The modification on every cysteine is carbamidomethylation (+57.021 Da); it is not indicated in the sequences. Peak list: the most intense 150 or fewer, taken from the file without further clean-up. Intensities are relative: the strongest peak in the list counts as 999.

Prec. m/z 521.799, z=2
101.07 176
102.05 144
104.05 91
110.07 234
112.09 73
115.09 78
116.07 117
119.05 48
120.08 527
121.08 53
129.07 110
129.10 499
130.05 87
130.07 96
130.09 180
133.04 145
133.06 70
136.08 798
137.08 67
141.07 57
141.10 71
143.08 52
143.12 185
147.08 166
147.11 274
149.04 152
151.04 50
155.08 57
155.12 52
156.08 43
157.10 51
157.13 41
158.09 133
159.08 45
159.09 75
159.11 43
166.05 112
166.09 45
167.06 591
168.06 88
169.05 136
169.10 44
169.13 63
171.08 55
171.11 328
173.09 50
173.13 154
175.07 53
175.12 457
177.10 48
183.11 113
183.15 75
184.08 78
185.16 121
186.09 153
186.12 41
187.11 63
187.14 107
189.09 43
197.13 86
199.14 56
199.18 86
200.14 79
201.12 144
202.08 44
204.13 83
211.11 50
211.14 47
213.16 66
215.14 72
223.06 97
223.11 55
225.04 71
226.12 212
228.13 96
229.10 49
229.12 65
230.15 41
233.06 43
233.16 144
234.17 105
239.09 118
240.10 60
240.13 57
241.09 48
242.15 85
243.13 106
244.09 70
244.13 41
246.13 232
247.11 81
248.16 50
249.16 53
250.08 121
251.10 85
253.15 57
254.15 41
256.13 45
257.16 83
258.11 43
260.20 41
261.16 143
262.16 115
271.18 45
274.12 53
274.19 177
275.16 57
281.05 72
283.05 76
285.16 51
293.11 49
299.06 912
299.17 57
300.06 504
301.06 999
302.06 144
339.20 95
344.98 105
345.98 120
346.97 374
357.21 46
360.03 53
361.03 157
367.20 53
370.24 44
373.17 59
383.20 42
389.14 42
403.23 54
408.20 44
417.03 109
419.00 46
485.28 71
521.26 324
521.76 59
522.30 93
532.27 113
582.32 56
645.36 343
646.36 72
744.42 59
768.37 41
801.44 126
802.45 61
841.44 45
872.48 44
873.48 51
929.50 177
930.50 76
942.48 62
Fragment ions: 175.12 = y1 +R, 274.19 = y2 +V, 403.23 = y3 +E, 532.27 = y4 +E, 645.36 = y5 +I, 744.42 = y6 +V, 801.44 = y7 +G, 872.48 = y8 +A, 929.50 = y9 +G, 171.11 = b2 +LG, 242.15 = b3 +A, 299.17 = b4 +G, 158.09 = y1-17, 257.16 = y2-17, 143.12 = a2, 271.18 = a4, 102.05 = imm. E, 112.09 = imm. R-17, 646.36 = y5 M+1, 802.45 = y7 M+1, 930.50 = y9 M+1
Candidates, best first:
1) LGAGVIEEVR, probability 0.99
Modified residues: none
Calculated monoisotopic mass: 1041.5819 Da
Bond coverage: 9 of 9
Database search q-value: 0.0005
Cleavage: one end was not made by the enzyme

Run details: Sample species: Arabidopsis thaliana. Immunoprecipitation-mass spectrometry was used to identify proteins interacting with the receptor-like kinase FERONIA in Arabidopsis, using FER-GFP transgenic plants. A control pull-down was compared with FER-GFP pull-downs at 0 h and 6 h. The enzyme used for digestion was trypsin. The spectra come from Q Exactive Plus, and fragmentation was by HCD.